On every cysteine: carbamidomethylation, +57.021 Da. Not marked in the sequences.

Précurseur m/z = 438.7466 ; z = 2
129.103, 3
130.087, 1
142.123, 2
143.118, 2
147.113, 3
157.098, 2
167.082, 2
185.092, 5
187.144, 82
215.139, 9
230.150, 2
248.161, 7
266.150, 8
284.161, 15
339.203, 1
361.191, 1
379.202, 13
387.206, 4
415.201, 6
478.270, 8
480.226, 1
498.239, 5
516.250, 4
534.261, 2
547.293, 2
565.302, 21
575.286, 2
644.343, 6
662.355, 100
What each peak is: 147.113 y1; 248.161 y2; 379.202 y3; 478.270 y4; 565.302 y5; 662.355 y6; 215.139 b2; 129.103 y1-H2O; 130.087 y1-NH3; 230.150 y2-H2O; 361.191 y3-H2O; 547.293 y5-H2O; 644.343 y6-H2O; 187.144 a2; 157.098 int PS-CO; 167.082 int PS-H2O; 185.092 int PS; 266.150 int PSV-H2O; 284.161 int PSV; 415.201 int PSVM; 516.250 int PSVMT
Proposed peptides: {"TLPSVMTK": "99%"}
Mods: none; Chemical formula: C38H69N9O12S; Monoisotopic mass: 875.4786 Da; From protein: Flavin-containing monooxygenase (LOC113494838, A0A7E5VLR0); Species: Trichoplusia ni; Neutral mass: 875.479 Da; Residues whose order the peaks leave open: T1-L2

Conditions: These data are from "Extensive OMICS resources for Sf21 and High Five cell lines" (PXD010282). Species in the dataset: Spodoptera frugiperda and Trichoplusia ni. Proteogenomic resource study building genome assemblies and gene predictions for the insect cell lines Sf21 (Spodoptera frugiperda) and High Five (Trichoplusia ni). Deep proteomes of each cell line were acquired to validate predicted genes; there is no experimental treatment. Sample details: strain: High Five; material: cells; extract: tryptic peptides, high pH reversed-phase prefractionated; method: MaxQuant Andromeda peak list, HCD FTMS. Protease for the digest: trypsin. Charge deconvolution was applied to those fragments whose charge was readable.